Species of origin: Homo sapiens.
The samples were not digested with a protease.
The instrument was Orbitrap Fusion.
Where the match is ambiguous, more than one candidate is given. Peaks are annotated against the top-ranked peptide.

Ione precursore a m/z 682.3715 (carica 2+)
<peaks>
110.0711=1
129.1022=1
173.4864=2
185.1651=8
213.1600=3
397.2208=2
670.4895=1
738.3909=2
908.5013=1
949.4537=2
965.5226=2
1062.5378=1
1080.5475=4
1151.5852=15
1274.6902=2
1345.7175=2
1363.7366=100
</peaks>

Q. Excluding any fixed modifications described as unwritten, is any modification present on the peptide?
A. Nope.

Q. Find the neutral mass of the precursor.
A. By the relation M = (m/z − 1.00728) × 2, M is 1362.728 Da.

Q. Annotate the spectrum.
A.
397.2208  y4
738.3909  y7
908.5013  y9
965.5226  y10
1080.5475  y11
1151.5852  y12
213.1600  b2
1274.6902  b13
1062.5378  y11-H2O
185.1651  a2
1363.7366  precursor
110.0711  H immonium

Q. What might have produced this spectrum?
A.
#1 VIADGGIQNVGHIA	99%

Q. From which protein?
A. Inosine-5'-monophosphate dehydrogenase 2 (IMPDH2, P12268), residues 361 to 374.

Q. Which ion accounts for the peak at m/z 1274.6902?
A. The ion b13 accounts for m/z 1274.6902: the first 13 residues (VIADGGIQNVGHI), charge 1+.

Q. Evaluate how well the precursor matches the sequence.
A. The calculated m/z is 682.3701, so the error is +2.1 ppm.

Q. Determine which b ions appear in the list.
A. b2 and b13.